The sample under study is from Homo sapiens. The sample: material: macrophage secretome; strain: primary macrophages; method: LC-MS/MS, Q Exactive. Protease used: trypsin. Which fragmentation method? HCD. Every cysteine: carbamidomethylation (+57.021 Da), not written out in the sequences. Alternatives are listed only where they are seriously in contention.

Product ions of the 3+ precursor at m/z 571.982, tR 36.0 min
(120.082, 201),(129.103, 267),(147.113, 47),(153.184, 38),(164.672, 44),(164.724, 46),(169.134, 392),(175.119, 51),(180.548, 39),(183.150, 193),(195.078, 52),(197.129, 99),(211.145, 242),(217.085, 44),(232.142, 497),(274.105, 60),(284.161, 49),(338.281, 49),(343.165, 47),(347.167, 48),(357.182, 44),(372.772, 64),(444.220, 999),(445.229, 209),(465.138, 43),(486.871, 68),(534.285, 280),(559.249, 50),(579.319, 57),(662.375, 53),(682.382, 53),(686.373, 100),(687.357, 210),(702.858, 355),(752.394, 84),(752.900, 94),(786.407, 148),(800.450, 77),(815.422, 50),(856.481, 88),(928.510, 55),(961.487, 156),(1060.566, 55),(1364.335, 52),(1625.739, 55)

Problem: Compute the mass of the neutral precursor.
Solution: Neutral mass: 1712.924 Da; formula: (m/z − 1.00728) × 3.

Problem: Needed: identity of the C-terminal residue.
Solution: R, that is, arginine.

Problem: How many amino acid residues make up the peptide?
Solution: Residue count: 16.

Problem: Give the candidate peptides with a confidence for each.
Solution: LPVSEGVFVVKDPN(deam)GR
Confidence in the match: 99%

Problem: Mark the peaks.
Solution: 120.082 (imm. F), 169.134 (PV-CO internal), 175.119 (y1), 183.150 (a2), 197.129 (PV internal), 211.145 (b2), 232.142 (y2), 274.105 (SEG internal), 284.161 (PVS internal), 347.167 (y3), 444.220 (y4), 534.285 (y15(3+)), 559.249 (y5), 682.382 (b7), 702.858 (y13(2+)), 752.394 (y14(2+)), 752.900 (y14(2+) 13C), 786.407 (y7), 928.510 (b9)